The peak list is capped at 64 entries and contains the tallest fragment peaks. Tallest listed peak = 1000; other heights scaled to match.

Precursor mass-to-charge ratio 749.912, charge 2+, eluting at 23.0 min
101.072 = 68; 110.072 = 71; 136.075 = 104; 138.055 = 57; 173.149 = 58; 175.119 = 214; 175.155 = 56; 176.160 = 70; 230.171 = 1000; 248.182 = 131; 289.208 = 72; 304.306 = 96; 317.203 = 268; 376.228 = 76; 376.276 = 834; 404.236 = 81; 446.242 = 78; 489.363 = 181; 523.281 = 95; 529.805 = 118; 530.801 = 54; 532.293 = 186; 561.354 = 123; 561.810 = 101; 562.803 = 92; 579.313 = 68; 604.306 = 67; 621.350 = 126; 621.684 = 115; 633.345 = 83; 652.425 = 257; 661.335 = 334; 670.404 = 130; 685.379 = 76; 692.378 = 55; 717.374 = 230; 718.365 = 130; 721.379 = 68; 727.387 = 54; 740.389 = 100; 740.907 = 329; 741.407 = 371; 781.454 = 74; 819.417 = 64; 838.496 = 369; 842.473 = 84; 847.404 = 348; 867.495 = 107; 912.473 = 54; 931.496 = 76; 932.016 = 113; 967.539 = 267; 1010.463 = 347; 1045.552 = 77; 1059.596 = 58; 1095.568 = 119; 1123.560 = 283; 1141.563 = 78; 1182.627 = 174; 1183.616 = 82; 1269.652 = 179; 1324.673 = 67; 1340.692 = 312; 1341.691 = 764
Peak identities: y1 (376.276) | y2 (489.363) | y3 (652.425) | y4 (781.454) | y5 (838.496) | y6 (967.539) | y8 (1182.627) | b1 (317.203) | b2 (404.236) | b3 (532.293) | b4 (661.335) | b5 (718.365) | b6 (847.404) | b7 (1010.463) | b8 (1123.560) | a1 (289.208) | a4 (633.345) | p-H2O(2+) (740.907) | p-NH3(2+) (741.407) | immonium Q (101.072) | immonium Y (136.075) | cleaved tag (230.171)
Rank 1: [+229.1629]-SSQEGEYIK[+229.1629]
Confidence: 99%
Molecular formula: C60[13C]8H109N13[15N]2O22
Monoisotopic mass: 1497.8081 Da
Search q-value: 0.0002
Protein match: Echinoderm microtubule-associated protein-like 4 (Eml4, A0A0G2K2Z0)
Species: Rattus norvegicus
Observed mass: 1497.809 Da
Order not fixed by the main ion series: none

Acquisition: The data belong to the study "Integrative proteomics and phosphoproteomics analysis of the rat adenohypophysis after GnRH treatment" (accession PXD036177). The sample was prepared from Rattus norvegicus. Recorded for this sample: material: adenohypophysis; multiplexed conditions: negative control and GnRH (gonadorelin) treated. The digestion used trypsin. Instrument: Q Exactive HF, HCD.